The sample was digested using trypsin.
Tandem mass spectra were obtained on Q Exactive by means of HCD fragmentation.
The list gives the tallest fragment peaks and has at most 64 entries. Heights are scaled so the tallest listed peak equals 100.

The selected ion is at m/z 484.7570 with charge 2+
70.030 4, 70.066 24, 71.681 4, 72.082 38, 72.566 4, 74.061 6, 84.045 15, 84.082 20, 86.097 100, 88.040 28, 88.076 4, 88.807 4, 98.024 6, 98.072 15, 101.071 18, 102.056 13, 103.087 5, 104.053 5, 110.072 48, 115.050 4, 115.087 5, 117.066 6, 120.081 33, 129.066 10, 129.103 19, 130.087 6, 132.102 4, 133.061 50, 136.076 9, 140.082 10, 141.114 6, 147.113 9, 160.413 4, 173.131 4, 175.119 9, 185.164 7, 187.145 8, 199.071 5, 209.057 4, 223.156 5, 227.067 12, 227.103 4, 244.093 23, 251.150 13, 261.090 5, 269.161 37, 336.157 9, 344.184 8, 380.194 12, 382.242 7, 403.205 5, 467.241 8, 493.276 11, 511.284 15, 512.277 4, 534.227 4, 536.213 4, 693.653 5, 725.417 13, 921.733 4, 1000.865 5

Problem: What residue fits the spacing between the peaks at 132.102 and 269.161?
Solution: Observed 137.059, residue mass 137.059, matched to histidine (H).

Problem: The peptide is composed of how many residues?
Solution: A total of 8 residues.

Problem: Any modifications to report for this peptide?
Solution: No, none.

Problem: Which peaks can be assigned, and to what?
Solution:
mz,ion
132.102,y1
269.161,y2
382.242,y3
511.284,y4
725.417,y6
244.093,b2
251.150,y2-H2O
493.276,y4-H2O
227.067,b2-NH3
88.040,a1
344.184,int(TIE)
380.194,int(ELH)
74.061,T immonium
84.045,E-H2O immonium
86.097,L/I immonium
101.071,Q immonium
102.056,E immonium
110.072,H immonium

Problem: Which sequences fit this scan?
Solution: DQTIELHL
Match confidence: firm

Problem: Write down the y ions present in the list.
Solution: y1, y2, y3, y4 and y6.

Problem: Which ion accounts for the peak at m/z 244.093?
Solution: For m/z 244.093, the assignment is b2: the first 2 residues (DQ), charge 1+.